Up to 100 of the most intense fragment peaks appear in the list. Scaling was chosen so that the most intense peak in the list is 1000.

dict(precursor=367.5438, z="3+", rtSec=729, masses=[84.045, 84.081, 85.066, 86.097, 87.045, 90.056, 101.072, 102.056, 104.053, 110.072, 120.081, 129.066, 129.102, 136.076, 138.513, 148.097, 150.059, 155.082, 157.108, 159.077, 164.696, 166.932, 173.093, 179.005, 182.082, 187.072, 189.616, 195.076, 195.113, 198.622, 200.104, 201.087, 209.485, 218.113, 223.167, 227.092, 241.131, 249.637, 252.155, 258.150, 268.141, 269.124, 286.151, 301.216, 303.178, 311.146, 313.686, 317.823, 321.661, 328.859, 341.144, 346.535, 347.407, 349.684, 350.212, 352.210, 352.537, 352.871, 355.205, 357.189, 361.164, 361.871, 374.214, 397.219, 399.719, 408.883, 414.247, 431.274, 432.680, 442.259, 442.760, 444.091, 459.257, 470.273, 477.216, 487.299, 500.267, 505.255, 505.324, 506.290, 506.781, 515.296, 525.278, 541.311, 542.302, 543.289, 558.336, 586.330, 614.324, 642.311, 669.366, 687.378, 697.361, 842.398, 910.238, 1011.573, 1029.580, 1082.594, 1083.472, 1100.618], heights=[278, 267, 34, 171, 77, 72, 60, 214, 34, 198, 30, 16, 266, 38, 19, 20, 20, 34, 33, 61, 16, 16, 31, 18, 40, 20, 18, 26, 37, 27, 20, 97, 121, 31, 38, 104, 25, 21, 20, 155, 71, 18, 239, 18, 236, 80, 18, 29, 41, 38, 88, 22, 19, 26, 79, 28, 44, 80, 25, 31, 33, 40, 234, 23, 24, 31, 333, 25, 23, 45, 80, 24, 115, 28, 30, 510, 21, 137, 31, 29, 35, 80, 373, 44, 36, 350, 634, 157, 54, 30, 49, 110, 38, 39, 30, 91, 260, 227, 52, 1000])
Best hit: REKEALRQA
Confidence: 0.99
Runners-up: n/a
Molecular formula: C45H81N17O15; Calculated monoisotopic mass: 1099.6098 Da; Precursor error: -0.2 ppm; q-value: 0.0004; Source protein: Afadin (AFDN, P55196); Taxon: Homo sapiens; Neutral mass: 1099.610 Da
Annotation: 90.056 y1 +A; 218.113 y2 +Q; 374.214 y3 +R; 487.299 y4 +L; 558.336 y5 +A; 687.378 y6 +E; 286.151 b2 +RE; 414.247 b3 +K; 543.289 b4 +E; 614.324 b5 +A; 442.259 b7++ +LR; 1011.573 b8 +Q; 506.290 b8++; 200.104 y2-H2O; 201.087 y2-NH3; 357.189 y3-NH3; 470.273 y4-NH3; 541.311 y5-NH3; 669.366 y6-H2O; 268.141 b2-H2O; 269.124 b2-NH3; 397.219 b3-NH3; 198.622 b3-H2O++; 525.278 b4-H2O; 355.205 b6-H2O++; 515.296 a4; 586.330 a5; 361.871 prec-NH3+++; 1100.618 prec; 84.045 imm. E-H2O; 84.081 imm. K-NH3; 86.097 imm. L/I; 101.072 imm. Q; 102.056 imm. E

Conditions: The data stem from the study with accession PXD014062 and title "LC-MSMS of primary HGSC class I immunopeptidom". Sample origin: Homo sapiens. Experimental condition: material: ovarian tumor tissue; clinical group: high-grade serous ovarian carcinoma; extract: MHC class I immunoprecipitated peptides (W6/32). The peptides were analyzed without enzymatic digestion. The spectra were recorded on Q Exactive HF.